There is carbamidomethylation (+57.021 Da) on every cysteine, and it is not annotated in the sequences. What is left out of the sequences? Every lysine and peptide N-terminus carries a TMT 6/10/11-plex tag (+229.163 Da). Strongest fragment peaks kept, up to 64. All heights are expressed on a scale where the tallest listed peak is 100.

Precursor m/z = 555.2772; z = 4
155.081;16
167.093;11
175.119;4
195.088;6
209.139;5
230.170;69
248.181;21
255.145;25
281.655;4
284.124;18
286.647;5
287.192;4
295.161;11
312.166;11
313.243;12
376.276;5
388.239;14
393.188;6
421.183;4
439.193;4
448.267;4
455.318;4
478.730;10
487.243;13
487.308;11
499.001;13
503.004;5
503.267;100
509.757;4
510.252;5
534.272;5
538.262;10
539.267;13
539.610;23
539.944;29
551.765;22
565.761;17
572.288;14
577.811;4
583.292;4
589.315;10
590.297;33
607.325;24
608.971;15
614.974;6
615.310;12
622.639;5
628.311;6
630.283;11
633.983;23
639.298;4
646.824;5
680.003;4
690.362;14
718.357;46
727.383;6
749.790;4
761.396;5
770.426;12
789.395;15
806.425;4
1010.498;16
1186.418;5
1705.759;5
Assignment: GTDSQAM[+15.9949]EEEKPEGHV
ID confidence: very likely, 90%
Could also be: none in contention
Modified residues: oxidation on M7 | Monoisotopic mass: 2217.0625 Da | Mass error: +7.7 ppm | Bond coverage: 10 of 15 | Protein: Peptidyl-prolyl cis-trans isomerase FKBP5 (FKBP5, Q13451) | Protein positions: 442-457 | Observed mass: 2217.080 Da
Explained peaks:
- y2, 255.145
- y3, 312.166
- y5, 538.262
- y6^2+, 448.267
- b1, 287.192
- b2, 388.239
- b3, 503.267
- b4, 590.297
- b5, 718.357
- b6, 789.395
- b4-H2O, 572.288
- a5, 690.362
- a6, 761.396
- int(PEG), 284.124
- int(PEGH), 421.183
- tag ion, 230.170

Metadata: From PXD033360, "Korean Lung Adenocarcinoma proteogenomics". The sample under study is from Homo sapiens. The sample: material: lung tissue; clinical group: never-smoker lung adenocarcinoma without EGFR or ALK alteration; extract: tryptic peptides, high-pH reversed-phase fraction, global proteome; fraction: 24. The digestion used trypsin. Data were collected with HCD fragmentation on Q Exactive.